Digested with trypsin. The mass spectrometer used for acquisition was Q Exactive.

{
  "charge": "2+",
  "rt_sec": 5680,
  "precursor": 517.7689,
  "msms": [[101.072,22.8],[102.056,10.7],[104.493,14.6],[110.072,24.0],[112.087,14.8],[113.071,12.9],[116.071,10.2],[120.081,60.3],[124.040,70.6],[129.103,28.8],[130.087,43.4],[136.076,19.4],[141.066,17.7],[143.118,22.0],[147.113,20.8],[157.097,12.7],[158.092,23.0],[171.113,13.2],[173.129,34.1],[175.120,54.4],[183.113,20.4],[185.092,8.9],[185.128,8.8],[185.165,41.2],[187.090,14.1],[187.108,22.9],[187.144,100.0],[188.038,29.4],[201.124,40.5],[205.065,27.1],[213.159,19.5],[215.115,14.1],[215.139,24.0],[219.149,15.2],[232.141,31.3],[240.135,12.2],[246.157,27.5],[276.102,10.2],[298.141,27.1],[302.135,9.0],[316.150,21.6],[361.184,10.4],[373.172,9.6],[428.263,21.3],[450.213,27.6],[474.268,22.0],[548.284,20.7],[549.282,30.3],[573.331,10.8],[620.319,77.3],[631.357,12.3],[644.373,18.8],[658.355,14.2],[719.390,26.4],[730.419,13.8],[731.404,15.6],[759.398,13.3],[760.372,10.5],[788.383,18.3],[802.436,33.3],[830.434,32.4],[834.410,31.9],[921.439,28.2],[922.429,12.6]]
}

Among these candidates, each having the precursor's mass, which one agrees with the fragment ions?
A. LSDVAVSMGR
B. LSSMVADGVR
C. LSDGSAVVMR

A, LSDVAVSMGR.

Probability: 99%
Peak assignments:
175.12 y1 +R
232.14 y2 +G
450.21 y4 +SM
549.28 y5 +V
620.32 y6 +A
719.39 y7 +V
834.41 y8 +D
921.44 y9 +S
201.12 b2 +LS
316.15 b3 +D
158.09 y1-NH3
215.12 y2-NH3
183.11 b2-H2O
298.14 b3-H2O
173.13 a2
276.10 internal-SMG
302.14 internal-SDV
373.17 internal-SDVA
112.09 R-NH3 immonium